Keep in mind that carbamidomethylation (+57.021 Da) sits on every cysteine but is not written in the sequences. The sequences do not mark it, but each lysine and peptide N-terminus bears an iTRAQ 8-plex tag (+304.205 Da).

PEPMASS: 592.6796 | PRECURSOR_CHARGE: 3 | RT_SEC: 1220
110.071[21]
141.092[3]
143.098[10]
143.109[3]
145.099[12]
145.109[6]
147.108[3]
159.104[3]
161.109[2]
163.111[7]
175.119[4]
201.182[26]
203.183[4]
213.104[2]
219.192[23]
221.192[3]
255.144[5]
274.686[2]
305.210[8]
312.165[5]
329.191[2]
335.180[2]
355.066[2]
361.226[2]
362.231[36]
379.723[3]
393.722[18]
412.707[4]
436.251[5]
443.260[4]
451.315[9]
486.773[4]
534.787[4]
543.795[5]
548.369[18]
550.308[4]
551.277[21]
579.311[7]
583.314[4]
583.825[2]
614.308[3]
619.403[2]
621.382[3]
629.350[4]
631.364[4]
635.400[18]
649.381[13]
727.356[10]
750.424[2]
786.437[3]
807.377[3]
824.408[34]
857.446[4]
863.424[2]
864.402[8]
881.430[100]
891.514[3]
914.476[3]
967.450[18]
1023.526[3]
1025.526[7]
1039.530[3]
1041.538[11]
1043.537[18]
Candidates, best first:
* GTSVHVSNAAPK: firm
Formula: C63[13C]14H130N22[15N]2O23; Theoretical neutral mass: 1775.0151 Da; Error: +1.0 ppm; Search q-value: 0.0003
Explained peaks:
362.231  b1
110.071  imm H
548.369  y2
393.722  b5++
649.381  b4
451.315  y1
305.210  tag ion
579.311  b9++
543.795  b8++
550.308  b3
443.260  b6++
534.787  b8-H2O++
486.773  b7++
631.364  b4-H2O
891.514  y6
786.437  b5
621.382  a4
274.686  y2++
619.403  y3

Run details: Sample species: Penaeus vannamei. Sample conditions: material: hepatopancreas; treatment: white spot syndrome virus infection; time: 12 h post infection. Digest: trypsin. Acquisition was done on Q Exactive HF.